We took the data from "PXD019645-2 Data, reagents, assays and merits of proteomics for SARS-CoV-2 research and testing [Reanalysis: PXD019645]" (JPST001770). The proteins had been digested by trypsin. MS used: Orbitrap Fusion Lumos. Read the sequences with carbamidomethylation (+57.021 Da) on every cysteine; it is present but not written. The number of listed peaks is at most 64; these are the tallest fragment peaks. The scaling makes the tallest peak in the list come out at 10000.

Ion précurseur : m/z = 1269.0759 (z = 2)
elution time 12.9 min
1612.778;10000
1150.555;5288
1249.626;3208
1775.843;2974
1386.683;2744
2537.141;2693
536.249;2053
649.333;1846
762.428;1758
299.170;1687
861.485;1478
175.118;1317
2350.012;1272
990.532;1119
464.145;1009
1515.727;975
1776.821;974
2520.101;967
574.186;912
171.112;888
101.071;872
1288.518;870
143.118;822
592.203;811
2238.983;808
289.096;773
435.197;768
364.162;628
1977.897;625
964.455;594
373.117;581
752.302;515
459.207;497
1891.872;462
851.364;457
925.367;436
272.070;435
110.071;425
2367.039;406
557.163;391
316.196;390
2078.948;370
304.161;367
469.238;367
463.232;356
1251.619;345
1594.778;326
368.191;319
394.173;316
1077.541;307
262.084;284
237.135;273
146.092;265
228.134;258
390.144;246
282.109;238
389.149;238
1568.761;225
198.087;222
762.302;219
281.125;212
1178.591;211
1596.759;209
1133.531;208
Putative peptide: AVQCTSDYPEHVCEVLLTMER, 99%
Modifications: only the fixed ones
Molecular formula: C106H169N29O37S3
Calculated mass: 2536.1396 Da
Error: -0.9 ppm
Matched intensity: 81%
Bond coverage: 17 of 20
Precursor neutral mass: 2536.137 Da
Order not fixed by the main ion series: A1-V2, S6-D7, V15-L16
Interpreted peaks:
101.07  imm. Q
110.07  imm. H
143.12  a2
171.11  b2
175.12  y1
228.13  VQ internal
237.14  HV internal
262.08  CT internal
289.10  QC internal
299.17  b3
304.16  y2
364.16  PEH internal
389.15  VCE internal
390.14  QCT internal
435.20  y3
463.23  PEHV internal
464.15  CTSD internal
536.25  y4
649.33  y5
752.30  PEHVCE internal
762.30  b7
861.49  y7
925.37  b8
990.53  y8
1133.53  y9-17
1150.56  y9
1249.63  y10
1288.52  b11
1386.68  y11
1515.73  y12
1594.78  y13-18
1612.78  y13
1775.84  y14
1977.90  y16
2078.95  y17
2238.98  y18
2350.01  y19-17
2367.04  y19
2537.14  parent